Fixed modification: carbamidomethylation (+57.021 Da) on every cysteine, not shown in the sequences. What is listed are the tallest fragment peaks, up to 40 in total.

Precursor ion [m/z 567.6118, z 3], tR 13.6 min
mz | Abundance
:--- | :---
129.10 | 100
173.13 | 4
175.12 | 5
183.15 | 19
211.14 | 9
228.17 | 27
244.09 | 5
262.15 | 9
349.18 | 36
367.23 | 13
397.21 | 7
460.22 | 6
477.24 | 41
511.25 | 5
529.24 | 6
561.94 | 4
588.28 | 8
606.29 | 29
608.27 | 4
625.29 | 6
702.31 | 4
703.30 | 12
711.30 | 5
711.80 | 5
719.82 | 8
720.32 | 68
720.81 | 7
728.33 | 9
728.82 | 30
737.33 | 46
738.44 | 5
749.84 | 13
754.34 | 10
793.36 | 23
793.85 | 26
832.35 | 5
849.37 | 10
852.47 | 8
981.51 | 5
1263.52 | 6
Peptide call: VKPIGENNENEQSSR [98%]
Calculated monoisotopic mass: 1699.8125 Da
Precursor error: +0.6 ppm
Measured neutral mass: 1699.814 Da
Interpreted peaks:
175.12: y(1) +R
262.15: y(2) +S
349.18: y(3) +S
477.24: y(4) +Q
606.29: y(5) +E
720.32: y(6) +N
849.37: y(7) +E
1263.52: y(11)
737.33: y(13)++ +PI
228.17: b(2) +VK
852.47: b(8)
981.51: b(9) +E
460.22: y(4)-NH3
588.28: y(5)-H2O
702.31: y(6)-H2O
703.30: y(6)-NH3
832.35: y(7)-NH3
728.33: y(13)-H2O++
728.82: y(13)-NH3++
211.14: b(2)-NH3
561.94: p-NH3+++
244.09: internal EN
397.21: internal PIGE
511.25: internal PIGEN
625.29: internal PIGENN

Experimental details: Sample details: run type: standard. Fragmentation was carried out by HCD. Material: synthetic peptides.